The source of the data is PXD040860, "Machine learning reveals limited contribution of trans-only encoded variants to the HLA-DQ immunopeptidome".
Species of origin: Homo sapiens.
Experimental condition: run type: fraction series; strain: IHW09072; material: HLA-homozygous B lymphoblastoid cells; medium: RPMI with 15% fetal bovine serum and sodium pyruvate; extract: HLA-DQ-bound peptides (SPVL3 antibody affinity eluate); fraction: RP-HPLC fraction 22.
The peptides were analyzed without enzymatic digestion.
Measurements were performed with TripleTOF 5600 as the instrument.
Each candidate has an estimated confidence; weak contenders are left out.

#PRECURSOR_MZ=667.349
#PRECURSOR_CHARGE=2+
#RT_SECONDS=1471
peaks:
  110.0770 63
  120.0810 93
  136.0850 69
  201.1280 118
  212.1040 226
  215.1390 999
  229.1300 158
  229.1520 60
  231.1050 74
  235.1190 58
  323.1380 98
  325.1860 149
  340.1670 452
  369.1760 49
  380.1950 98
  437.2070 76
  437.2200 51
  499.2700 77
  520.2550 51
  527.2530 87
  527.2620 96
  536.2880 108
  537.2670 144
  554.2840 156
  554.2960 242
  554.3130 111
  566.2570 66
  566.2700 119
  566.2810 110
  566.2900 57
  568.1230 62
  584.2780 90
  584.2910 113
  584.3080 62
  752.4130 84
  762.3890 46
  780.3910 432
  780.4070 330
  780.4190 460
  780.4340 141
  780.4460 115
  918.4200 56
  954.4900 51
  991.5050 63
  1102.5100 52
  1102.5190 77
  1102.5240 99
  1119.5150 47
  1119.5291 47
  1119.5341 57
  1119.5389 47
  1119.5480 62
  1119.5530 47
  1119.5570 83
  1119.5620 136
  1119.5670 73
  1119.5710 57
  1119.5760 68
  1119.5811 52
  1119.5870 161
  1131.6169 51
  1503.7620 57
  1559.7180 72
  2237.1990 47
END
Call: GPGPAGFPVPNQPV (99%)
Explained intensity: 40% | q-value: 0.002 | Source protein: Phospholipid scramblase 1 (PLSCR1, O15162) | Taxon: Homo sapiens | Neutral mass: 1332.683 Da | Residues whose order the peaks leave open: G1-G3, P4-A5, P8-V9, P10-N11, P13-V14
Peak labels:
120.0810  F immonium
212.1040  b_3
215.1390  y_2
325.1860  y_3-H2O
380.1950  b_5
437.2200  b_6
527.2620  internal PGPAGF
536.2880  internal PVPNQ
537.2670  y_5-NH3
554.2960  y_5
566.2700  b_7-H2O
584.2780  b_7
752.4130  a_9
762.3890  b_9-H2O
780.4070  b_9
991.5050  b_11
1102.5240  b_12-NH3
1119.5570  b_12